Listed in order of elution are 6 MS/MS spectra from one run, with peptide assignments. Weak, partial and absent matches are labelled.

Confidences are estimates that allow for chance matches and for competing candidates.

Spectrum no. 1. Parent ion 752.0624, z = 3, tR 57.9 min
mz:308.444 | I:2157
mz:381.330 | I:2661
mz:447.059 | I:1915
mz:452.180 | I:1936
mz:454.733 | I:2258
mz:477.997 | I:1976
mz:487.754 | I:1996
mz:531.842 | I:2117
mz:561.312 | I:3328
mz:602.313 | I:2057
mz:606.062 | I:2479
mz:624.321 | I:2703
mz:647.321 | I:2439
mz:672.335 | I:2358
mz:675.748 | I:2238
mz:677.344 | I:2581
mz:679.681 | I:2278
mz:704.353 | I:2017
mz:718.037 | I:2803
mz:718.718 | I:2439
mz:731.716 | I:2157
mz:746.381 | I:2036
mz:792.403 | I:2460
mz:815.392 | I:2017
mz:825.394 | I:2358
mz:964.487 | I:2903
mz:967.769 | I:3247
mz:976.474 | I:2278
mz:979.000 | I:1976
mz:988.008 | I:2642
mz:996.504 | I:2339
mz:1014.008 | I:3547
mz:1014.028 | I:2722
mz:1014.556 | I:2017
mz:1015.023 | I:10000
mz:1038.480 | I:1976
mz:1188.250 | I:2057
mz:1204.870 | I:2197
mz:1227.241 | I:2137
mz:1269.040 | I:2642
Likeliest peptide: NLVEQH(+57.02)IQDIVVHYTFNK
Confidence: very weak, 25%
Also possible: NLVEQHIQD(+57.02)IVVHYTFNK [very weak, 5%]; NLVE(+57.02)QHIQDIVVHYTFNK [very weak, 5%]; anything else [moderate, 65%]
Positional isomers that this scan does not fully resolve.
Labelled peaks (top candidate):
mz:308.444 | I:2157 | id:?
mz:381.330 | I:2661 | id:?
mz:447.059 | I:1915 | id:?
mz:452.180 | I:1936 | id:?
mz:454.733 | I:2258 | id:y7++
mz:477.997 | I:1976 | id:?
mz:487.754 | I:1996 | id:?
mz:531.842 | I:2117 | id:?
mz:561.312 | I:3328 | id:?
mz:602.313 | I:2057 | id:?
mz:606.062 | I:2479 | id:?
mz:624.321 | I:2703 | id:b10++
mz:647.321 | I:2439 | id:?
mz:672.335 | I:2358 | id:y5
mz:675.748 | I:2238 | id:?
mz:677.344 | I:2581 | id:?
mz:679.681 | I:2278 | id:?
mz:704.353 | I:2017 | id:?
mz:718.037 | I:2803 | id:?
mz:718.718 | I:2439 | id:?
mz:731.716 | I:2157 | id:?
mz:746.381 | I:2036 | id:parent-NH3+++
mz:792.403 | I:2460 | id:?
mz:815.392 | I:2017 | id:?
mz:825.394 | I:2358 | id:?
mz:964.487 | I:2903 | id:y15++
mz:967.769 | I:3247 | id:?
mz:976.474 | I:2278 | id:?
mz:979.000 | I:1976 | id:?
mz:988.008 | I:2642 | id:?
mz:996.504 | I:2339 | id:?
mz:1014.008 | I:3547 | id:?
mz:1014.028 | I:2722 | id:y16++
mz:1014.556 | I:2017 | id:?
mz:1015.023 | I:10000 | id:?
mz:1038.480 | I:1976 | id:?
mz:1188.250 | I:2057 | id:?
mz:1204.870 | I:2197 | id:?
mz:1227.241 | I:2137 | id:?
mz:1269.040 | I:2642 | id:?

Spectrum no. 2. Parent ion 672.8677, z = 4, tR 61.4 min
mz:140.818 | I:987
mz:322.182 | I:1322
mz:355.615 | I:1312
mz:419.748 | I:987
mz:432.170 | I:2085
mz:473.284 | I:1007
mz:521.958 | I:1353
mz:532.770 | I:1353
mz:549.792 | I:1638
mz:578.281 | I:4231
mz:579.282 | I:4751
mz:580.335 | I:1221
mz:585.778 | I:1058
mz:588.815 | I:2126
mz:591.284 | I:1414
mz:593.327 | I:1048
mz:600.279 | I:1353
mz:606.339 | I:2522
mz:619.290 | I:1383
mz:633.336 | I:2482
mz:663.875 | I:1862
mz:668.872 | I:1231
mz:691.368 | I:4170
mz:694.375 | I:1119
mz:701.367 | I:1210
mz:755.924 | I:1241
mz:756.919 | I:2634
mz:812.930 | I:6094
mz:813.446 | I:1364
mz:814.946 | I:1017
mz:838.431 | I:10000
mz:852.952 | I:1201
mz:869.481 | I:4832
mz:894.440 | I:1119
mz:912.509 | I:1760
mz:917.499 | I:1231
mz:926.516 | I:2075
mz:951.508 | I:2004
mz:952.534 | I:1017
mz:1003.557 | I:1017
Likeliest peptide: (+57.02)-NNVRRQATTIIADNIIFLSDQTK
Confidence: very weak, 35%
Also possible: anything else [moderate, 65%]
Labelled peaks:
mz:140.818 | I:987 | id:?
mz:322.182 | I:1322 | id:?
mz:355.615 | I:1312 | id:?
mz:419.748 | I:987 | id:?
mz:432.170 | I:2085 | id:internal SDQT
mz:473.284 | I:1007 | id:?
mz:521.958 | I:1353 | id:?
mz:532.770 | I:1353 | id:?
mz:549.792 | I:1638 | id:b9++
mz:578.281 | I:4231 | id:y5
mz:579.282 | I:4751 | id:?
mz:580.335 | I:1221 | id:?
mz:585.778 | I:1058 | id:?
mz:588.815 | I:2126 | id:?
mz:591.284 | I:1414 | id:?
mz:593.327 | I:1048 | id:?
mz:600.279 | I:1353 | id:?
mz:606.339 | I:2522 | id:b10++
mz:619.290 | I:1383 | id:?
mz:633.336 | I:2482 | id:?
mz:663.875 | I:1862 | id:?
mz:668.872 | I:1231 | id:?
mz:691.368 | I:4170 | id:y6
mz:694.375 | I:1119 | id:?
mz:701.367 | I:1210 | id:?
mz:755.924 | I:1241 | id:?
mz:756.919 | I:2634 | id:?
mz:812.930 | I:6094 | id:b14++
mz:813.446 | I:1364 | id:?
mz:814.946 | I:1017 | id:?
mz:838.431 | I:10000 | id:y7
mz:852.952 | I:1201 | id:?
mz:869.481 | I:4832 | id:b15++
mz:894.440 | I:1119 | id:?
mz:912.509 | I:1760 | id:?
mz:917.499 | I:1231 | id:b16-NH3++
mz:926.516 | I:2075 | id:?
mz:951.508 | I:2004 | id:y8
mz:952.534 | I:1017 | id:?
mz:1003.557 | I:1017 | id:?

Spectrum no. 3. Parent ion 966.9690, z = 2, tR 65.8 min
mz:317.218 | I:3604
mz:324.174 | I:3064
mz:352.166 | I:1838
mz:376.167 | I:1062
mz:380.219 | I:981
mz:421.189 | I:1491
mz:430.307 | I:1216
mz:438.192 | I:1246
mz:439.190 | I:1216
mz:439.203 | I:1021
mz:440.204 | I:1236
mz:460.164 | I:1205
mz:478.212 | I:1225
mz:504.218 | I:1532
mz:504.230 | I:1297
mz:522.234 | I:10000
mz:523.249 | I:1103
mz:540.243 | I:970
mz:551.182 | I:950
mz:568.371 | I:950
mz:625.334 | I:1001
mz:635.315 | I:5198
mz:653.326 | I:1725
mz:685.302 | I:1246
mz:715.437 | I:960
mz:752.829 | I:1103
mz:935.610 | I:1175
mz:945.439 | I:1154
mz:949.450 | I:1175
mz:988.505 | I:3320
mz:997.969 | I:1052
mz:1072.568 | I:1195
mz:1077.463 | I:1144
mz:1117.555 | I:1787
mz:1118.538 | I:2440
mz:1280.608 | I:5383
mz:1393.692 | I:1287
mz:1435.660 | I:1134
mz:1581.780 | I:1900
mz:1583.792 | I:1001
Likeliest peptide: (+57.02)-FFSTLYENC(+57.02)FHILGK
Confidence: moderate, 75%
Also possible: anything else [very weak, 25%]
Labelled peaks:
mz:317.218 | I:3604 | id:y3
mz:324.174 | I:3064 | id:a2
mz:352.166 | I:1838 | id:b2
mz:376.167 | I:1062 | id:?
mz:380.219 | I:981 | id:?
mz:421.189 | I:1491 | id:b3-H2O
mz:430.307 | I:1216 | id:y4
mz:438.192 | I:1246 | id:?
mz:439.190 | I:1216 | id:?
mz:439.203 | I:1021 | id:b3
mz:440.204 | I:1236 | id:?
mz:460.164 | I:1205 | id:?
mz:478.212 | I:1225 | id:?
mz:504.218 | I:1532 | id:?
mz:504.230 | I:1297 | id:?
mz:522.234 | I:10000 | id:b4-H2O
mz:523.249 | I:1103 | id:?
mz:540.243 | I:970 | id:b4
mz:551.182 | I:950 | id:?
mz:568.371 | I:950 | id:?
mz:625.334 | I:1001 | id:a5
mz:635.315 | I:5198 | id:b5-H2O
mz:653.326 | I:1725 | id:b5
mz:685.302 | I:1246 | id:?
mz:715.437 | I:960 | id:?
mz:752.829 | I:1103 | id:?
mz:935.610 | I:1175 | id:?
mz:945.439 | I:1154 | id:b7
mz:949.450 | I:1175 | id:?
mz:988.505 | I:3320 | id:y8
mz:997.969 | I:1052 | id:?
mz:1072.568 | I:1195 | id:?
mz:1077.463 | I:1144 | id:?
mz:1117.555 | I:1787 | id:y9
mz:1118.538 | I:2440 | id:?
mz:1280.608 | I:5383 | id:y10
mz:1393.692 | I:1287 | id:y11
mz:1435.660 | I:1134 | id:?
mz:1581.780 | I:1900 | id:y13
mz:1583.792 | I:1001 | id:?

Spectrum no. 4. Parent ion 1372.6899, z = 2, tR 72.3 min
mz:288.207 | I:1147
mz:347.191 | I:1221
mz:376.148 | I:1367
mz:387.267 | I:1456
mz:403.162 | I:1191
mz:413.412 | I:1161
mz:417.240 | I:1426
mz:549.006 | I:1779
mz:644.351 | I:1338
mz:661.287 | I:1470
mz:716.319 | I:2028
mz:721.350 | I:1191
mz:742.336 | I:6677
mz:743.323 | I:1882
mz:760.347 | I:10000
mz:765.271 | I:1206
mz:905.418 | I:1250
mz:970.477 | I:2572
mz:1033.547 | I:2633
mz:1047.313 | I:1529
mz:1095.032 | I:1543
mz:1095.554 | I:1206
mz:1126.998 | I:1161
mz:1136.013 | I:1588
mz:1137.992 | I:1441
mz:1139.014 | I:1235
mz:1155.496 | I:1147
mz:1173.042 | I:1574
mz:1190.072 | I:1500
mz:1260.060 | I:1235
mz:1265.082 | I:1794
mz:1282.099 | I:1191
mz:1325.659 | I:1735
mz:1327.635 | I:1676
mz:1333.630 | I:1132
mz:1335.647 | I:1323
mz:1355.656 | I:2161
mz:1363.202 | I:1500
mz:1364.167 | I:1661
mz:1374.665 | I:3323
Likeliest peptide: GSLSSNDVPLPDYAQDLN(+0.98)VIEEVIR
Confidence: very weak, 25%
Also possible: GSLSSNDVPLPDYAQDLNVIEEVIR isolated at M+1 [very weak, 20%]; GSLSSNDVPLPDYAQ(+0.98)DLNVIEEVIR [very weak, 10%]; PGGNVEGATQSLAEQM(+15.99)RKIALESEGR [very weak, 5%]; anything else [weak, 40%]
Labelled peaks (top candidate):
mz:288.207 | I:1147 | id:y2
mz:347.191 | I:1221 | id:?
mz:376.148 | I:1367 | id:internal PDY
mz:387.267 | I:1456 | id:y3
mz:403.162 | I:1191 | id:?
mz:413.412 | I:1161 | id:?
mz:417.240 | I:1426 | id:?
mz:549.006 | I:1779 | id:?
mz:644.351 | I:1338 | id:?
mz:661.287 | I:1470 | id:b7
mz:716.319 | I:2028 | id:?
mz:721.350 | I:1191 | id:?
mz:742.336 | I:6677 | id:b8-H2O
mz:743.323 | I:1882 | id:b8-NH3
mz:760.347 | I:10000 | id:b8
mz:765.271 | I:1206 | id:?
mz:905.418 | I:1250 | id:?
mz:970.477 | I:2572 | id:b10
mz:1033.547 | I:2633 | id:y18-H2O++
mz:1047.313 | I:1529 | id:?
mz:1095.032 | I:1543 | id:?
mz:1095.554 | I:1206 | id:?
mz:1126.998 | I:1161 | id:?
mz:1136.013 | I:1588 | id:?
mz:1137.992 | I:1441 | id:?
mz:1139.014 | I:1235 | id:?
mz:1155.496 | I:1147 | id:?
mz:1173.042 | I:1574 | id:?
mz:1190.072 | I:1500 | id:?
mz:1260.060 | I:1235 | id:?
mz:1265.082 | I:1794 | id:?
mz:1282.099 | I:1191 | id:?
mz:1325.659 | I:1735 | id:?
mz:1327.635 | I:1676 | id:b13-H2O
mz:1333.630 | I:1132 | id:?
mz:1335.647 | I:1323 | id:y24-NH3++
mz:1355.656 | I:2161 | id:?
mz:1363.202 | I:1500 | id:?
mz:1364.167 | I:1661 | id:parent-NH3++
mz:1374.665 | I:3323 | id:?

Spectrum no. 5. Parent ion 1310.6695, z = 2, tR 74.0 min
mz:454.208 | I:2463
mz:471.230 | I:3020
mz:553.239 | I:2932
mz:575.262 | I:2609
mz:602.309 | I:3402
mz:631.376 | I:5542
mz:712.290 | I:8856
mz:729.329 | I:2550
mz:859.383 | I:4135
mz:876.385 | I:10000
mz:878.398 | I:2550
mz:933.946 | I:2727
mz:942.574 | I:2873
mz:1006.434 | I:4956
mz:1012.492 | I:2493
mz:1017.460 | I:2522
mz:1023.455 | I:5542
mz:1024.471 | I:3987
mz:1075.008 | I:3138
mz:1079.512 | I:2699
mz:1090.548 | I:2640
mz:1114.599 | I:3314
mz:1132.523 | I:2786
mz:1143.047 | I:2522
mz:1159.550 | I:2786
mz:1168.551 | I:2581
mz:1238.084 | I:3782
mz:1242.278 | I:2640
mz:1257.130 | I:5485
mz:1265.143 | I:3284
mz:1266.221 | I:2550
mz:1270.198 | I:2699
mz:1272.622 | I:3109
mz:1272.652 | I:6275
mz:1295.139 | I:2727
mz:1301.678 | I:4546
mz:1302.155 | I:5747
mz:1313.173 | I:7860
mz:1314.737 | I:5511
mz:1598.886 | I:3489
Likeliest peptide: (+57.02)-QWVEEFFPSVSLGDPTLETLLR
Confidence: weak, 40%
Also possible: anything else [weak, 60%]
Labelled peaks:
mz:454.208 | I:2463 | id:b3-NH3
mz:471.230 | I:3020 | id:b3
mz:553.239 | I:2932 | id:?
mz:575.262 | I:2609 | id:?
mz:602.309 | I:3402 | id:?
mz:631.376 | I:5542 | id:y5
mz:712.290 | I:8856 | id:b5-NH3
mz:729.329 | I:2550 | id:b5
mz:859.383 | I:4135 | id:?
mz:876.385 | I:10000 | id:b6
mz:878.398 | I:2550 | id:?
mz:933.946 | I:2727 | id:?
mz:942.574 | I:2873 | id:y8
mz:1006.434 | I:4956 | id:b7-NH3
mz:1012.492 | I:2493 | id:?
mz:1017.460 | I:2522 | id:?
mz:1023.455 | I:5542 | id:b7
mz:1024.471 | I:3987 | id:?
mz:1075.008 | I:3138 | id:?
mz:1079.512 | I:2699 | id:?
mz:1090.548 | I:2640 | id:?
mz:1114.599 | I:3314 | id:y10
mz:1132.523 | I:2786 | id:?
mz:1143.047 | I:2522 | id:?
mz:1159.550 | I:2786 | id:?
mz:1168.551 | I:2581 | id:?
mz:1238.084 | I:3782 | id:?
mz:1242.278 | I:2640 | id:?
mz:1257.130 | I:5485 | id:?
mz:1265.143 | I:3284 | id:?
mz:1266.221 | I:2550 | id:?
mz:1270.198 | I:2699 | id:?
mz:1272.622 | I:3109 | id:?
mz:1272.652 | I:6275 | id:?
mz:1295.139 | I:2727 | id:?
mz:1301.678 | I:4546 | id:parent-H2O++
mz:1302.155 | I:5747 | id:parent-NH3++
mz:1313.173 | I:7860 | id:?
mz:1314.737 | I:5511 | id:y12
mz:1598.886 | I:3489 | id:?

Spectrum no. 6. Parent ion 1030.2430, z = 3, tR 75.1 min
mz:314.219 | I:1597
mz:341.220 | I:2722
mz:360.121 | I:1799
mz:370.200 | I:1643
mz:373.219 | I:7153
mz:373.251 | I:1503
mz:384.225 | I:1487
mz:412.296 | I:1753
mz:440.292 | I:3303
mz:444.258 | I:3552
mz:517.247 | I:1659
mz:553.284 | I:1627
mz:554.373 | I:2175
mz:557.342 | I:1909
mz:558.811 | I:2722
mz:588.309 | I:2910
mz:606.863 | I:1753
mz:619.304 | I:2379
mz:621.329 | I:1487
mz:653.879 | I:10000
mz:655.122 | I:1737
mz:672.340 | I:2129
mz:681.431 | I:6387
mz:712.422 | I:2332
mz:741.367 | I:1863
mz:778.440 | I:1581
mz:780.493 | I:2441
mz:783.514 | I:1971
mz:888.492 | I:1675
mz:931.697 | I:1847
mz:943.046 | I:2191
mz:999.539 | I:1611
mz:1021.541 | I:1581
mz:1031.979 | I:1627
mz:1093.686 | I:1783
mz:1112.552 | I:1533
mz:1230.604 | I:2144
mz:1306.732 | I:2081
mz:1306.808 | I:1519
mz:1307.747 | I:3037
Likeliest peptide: (+57.02)-IVAVIGAVVDVQFDEGLPPILNALEVQGR
Confidence: weak, 40%
Also possible: anything else [weak, 60%]
Labelled peaks:
mz:314.219 | I:1597 | id:?
mz:341.220 | I:2722 | id:b3
mz:360.121 | I:1799 | id:?
mz:370.200 | I:1643 | id:?
mz:373.219 | I:7153 | id:?
mz:373.251 | I:1503 | id:?
mz:384.225 | I:1487 | id:?
mz:412.296 | I:1753 | id:?
mz:440.292 | I:3303 | id:b4
mz:444.258 | I:3552 | id:?
mz:517.247 | I:1659 | id:?
mz:553.284 | I:1627 | id:?
mz:554.373 | I:2175 | id:?
mz:557.342 | I:1909 | id:?
mz:558.811 | I:2722 | id:?
mz:588.309 | I:2910 | id:y5
mz:606.863 | I:1753 | id:?
mz:619.304 | I:2379 | id:?
mz:621.329 | I:1487 | id:?
mz:653.879 | I:10000 | id:y12++
mz:655.122 | I:1737 | id:?
mz:672.340 | I:2129 | id:?
mz:681.431 | I:6387 | id:b7
mz:712.422 | I:2332 | id:?
mz:741.367 | I:1863 | id:?
mz:778.440 | I:1581 | id:?
mz:780.493 | I:2441 | id:b8
mz:783.514 | I:1971 | id:?
mz:888.492 | I:1675 | id:?
mz:931.697 | I:1847 | id:?
mz:943.046 | I:2191 | id:?
mz:999.539 | I:1611 | id:y9
mz:1021.541 | I:1581 | id:?
mz:1031.979 | I:1627 | id:?
mz:1093.686 | I:1783 | id:?
mz:1112.552 | I:1533 | id:?
mz:1230.604 | I:2144 | id:?
mz:1306.732 | I:2081 | id:y12
mz:1306.808 | I:1519 | id:?
mz:1307.747 | I:3037 | id:?

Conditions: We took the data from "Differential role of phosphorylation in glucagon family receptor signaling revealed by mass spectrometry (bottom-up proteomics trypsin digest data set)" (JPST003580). Sample: Homo sapiens. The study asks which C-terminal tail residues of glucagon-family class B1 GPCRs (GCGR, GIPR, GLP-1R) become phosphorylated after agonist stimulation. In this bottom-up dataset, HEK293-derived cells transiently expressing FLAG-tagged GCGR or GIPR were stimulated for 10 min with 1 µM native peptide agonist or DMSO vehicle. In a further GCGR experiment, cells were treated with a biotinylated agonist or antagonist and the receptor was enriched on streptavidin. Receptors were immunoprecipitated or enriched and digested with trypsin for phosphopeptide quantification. The sample: strain: FreeStyle 293-F; material: cells; treatment: vehicle (DMSO); time: 10 min. The peptides come from proteins digested with trypsin.